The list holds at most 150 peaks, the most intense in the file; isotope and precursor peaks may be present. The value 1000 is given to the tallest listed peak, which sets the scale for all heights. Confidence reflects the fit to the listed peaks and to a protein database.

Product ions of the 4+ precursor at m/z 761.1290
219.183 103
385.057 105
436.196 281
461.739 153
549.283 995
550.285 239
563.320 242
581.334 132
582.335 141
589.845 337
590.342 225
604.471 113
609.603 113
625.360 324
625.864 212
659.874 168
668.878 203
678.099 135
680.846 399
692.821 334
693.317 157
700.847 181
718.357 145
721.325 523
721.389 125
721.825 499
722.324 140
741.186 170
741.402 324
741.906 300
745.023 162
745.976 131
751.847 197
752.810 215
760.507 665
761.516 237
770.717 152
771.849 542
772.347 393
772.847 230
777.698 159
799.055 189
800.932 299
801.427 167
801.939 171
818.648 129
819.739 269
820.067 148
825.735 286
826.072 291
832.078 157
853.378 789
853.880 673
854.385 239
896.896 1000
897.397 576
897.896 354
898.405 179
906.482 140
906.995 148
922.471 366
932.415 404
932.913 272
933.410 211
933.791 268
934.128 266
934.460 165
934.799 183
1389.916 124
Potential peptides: {"ELPAGINSIVAIASYTGYNQEDSVIM[Oxidation]NR": "highly likely, 90%"}
Calculated mass: 3040.4812 Da
Error: +1.9 ppm
Cleavages seen: 9 of 27
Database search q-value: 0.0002
Order not shown by the fragments: E1-I6, N7-I12, Y18-V24, M26-R28
What each peak is: 896.896 is y15^2 | 549.283 is y4 | 853.378 is y14^2 | 853.880 is y14^2 M+1 | 897.397 is y15^2 M+1 | 771.849 is y13^2 | 721.325 is y12^2 | 721.825 is y12^2 M+1 | 932.415 is y16^2 | 772.347 is y13^2 M+1 | 897.896 is y15^2 M+2 | 692.821 is y11^2 | 436.196 is y3 | 932.913 is y16^2 M+1 | 563.320 is b6-H2O | 854.385 is y14^2 M+2 | 550.285 is y4 M+1 | 772.847 is y13^2 M+2 | 933.410 is y16^2 M+2 | 898.405 is y15^2 M+3 | 693.317 is y11^2 M+1 | 718.357 is y6-NH3 | 722.324 is y12^2 M+2 | 581.334 is b6

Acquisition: Sampled organism(s): Mus musculus. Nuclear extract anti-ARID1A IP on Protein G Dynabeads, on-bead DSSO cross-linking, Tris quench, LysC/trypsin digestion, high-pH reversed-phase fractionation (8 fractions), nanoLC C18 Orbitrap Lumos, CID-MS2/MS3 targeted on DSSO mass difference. Sample details: strain: mouse embryonic stem cells; material: nuclear extract; treatment: DSSO cross-linking; extract: anti-ARID1A immunoprecipitation, high-pH reversed-phase fractionated. Enzymatic digestion was performed using trypsin. The fragmentation method was CID, and the measurements were made on Orbitrap Fusion Lumos.